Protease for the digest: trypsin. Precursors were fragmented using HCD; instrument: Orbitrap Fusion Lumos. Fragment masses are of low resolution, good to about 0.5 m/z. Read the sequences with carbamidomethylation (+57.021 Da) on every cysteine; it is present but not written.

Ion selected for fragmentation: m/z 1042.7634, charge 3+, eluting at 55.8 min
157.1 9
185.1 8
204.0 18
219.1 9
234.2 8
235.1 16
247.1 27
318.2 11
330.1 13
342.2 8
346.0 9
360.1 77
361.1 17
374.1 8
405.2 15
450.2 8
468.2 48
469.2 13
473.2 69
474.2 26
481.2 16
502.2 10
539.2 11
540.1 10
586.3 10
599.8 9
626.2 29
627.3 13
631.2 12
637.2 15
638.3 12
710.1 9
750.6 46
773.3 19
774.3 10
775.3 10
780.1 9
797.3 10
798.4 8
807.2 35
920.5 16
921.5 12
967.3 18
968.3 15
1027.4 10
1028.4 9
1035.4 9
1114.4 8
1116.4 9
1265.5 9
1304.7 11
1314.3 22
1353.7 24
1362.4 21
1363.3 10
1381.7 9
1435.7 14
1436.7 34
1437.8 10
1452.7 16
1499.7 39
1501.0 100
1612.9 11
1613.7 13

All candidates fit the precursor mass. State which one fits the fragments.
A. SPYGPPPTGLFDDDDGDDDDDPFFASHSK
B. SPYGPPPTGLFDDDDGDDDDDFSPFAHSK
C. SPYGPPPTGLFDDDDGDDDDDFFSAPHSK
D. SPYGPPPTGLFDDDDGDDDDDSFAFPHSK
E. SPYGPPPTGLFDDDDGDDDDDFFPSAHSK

C fits best. How many b and y ions match? 10 for A, 11 for B, 15 for C, 12 for D and 12 for E.

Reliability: near certain, 99%
Peak annotations: [(157.1, "a2+"), (185.1, "b2+"), (234.2, "y2+"), (330.1, "b3-H2O+"), (405.2, "b4+"), (450.2, "y4-H2O+"), (468.2, "y4+"), (469.2, "y4+ M+1"), (502.2, "b5+"), (539.2, "y5+"), (626.2, "y6+"), (627.3, "y6+ M+1"), (773.3, "y7+"), (774.3, "y7+ M+1"), (797.3, "b8+"), (807.2, "b16-H2O++"), (920.5, "y8+"), (921.5, "y8+ M+1"), (967.3, "b10+"), (1035.4, "y9+"), (1114.4, "b11+"), (1265.5, "y11+"), (1362.4, "y12-H2O+"), (1363.3, "y12-H2O+ M+1")]